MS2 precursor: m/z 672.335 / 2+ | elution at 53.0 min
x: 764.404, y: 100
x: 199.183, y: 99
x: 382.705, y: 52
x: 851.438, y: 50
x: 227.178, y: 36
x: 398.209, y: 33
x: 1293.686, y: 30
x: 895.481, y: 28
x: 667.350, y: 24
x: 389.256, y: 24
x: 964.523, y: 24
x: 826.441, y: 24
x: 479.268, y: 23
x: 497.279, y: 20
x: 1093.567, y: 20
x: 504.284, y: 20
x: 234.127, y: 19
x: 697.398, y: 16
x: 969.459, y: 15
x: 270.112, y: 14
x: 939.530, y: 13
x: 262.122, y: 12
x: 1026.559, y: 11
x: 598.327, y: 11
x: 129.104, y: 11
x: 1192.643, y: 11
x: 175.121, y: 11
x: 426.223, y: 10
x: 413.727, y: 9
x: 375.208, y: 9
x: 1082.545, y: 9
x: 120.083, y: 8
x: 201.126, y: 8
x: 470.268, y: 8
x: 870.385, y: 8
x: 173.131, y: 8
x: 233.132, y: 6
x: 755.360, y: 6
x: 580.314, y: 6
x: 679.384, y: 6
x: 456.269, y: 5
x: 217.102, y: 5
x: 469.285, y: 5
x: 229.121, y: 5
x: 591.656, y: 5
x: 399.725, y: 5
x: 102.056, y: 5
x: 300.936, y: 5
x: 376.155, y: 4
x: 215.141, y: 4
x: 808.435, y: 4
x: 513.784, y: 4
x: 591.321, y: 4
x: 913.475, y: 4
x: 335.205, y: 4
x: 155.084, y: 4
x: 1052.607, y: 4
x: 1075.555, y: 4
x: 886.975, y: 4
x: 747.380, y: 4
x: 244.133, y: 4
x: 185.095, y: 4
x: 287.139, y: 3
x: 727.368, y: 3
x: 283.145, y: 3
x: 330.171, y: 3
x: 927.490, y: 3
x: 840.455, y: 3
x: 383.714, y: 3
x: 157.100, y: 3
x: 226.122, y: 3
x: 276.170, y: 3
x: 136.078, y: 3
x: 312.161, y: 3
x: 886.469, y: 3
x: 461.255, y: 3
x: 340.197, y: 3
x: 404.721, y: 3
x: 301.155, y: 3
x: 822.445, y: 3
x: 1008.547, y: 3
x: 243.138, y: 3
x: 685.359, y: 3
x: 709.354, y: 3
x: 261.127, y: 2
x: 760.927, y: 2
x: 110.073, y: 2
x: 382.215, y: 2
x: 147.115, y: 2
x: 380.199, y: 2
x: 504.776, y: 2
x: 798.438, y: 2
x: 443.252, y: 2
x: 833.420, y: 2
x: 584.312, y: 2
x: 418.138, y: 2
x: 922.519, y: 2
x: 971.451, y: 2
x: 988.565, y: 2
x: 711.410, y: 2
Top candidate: NFIVDSQMFSR
Conf.: strong, 90%
Modifications: none | Formula: C59H90N16O18S | Calculated monoisotopic mass: 1342.6340 Da | Matched intensity: 10% | From protein: 2-hydroxyacid dehydrogenase (RAK27_14220, A0AAW9JW46) | Taxon: Carnobacterium maltaromaticum | Observed mass: 1342.655 Da | Order taken from the database: N1-F2, S6-S10
Ions assigned:
120.083	F immonium
175.121	y(1)
234.127	a(2)
262.122	b(2)
375.208	b(3)
456.269	b(4)-H2O
755.360	y(6)
870.385	y(7)
969.459	y(8)
1082.545	y(9)

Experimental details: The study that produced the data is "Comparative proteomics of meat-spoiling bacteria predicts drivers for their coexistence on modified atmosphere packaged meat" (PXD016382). Experimental condition: material: bacterial cells; medium: meat simulation medium; time: exponential growth phase. Digested with trypsin. The peptide ions were fragmented by HCD; the mass spectrometer was Q Exactive HF-X.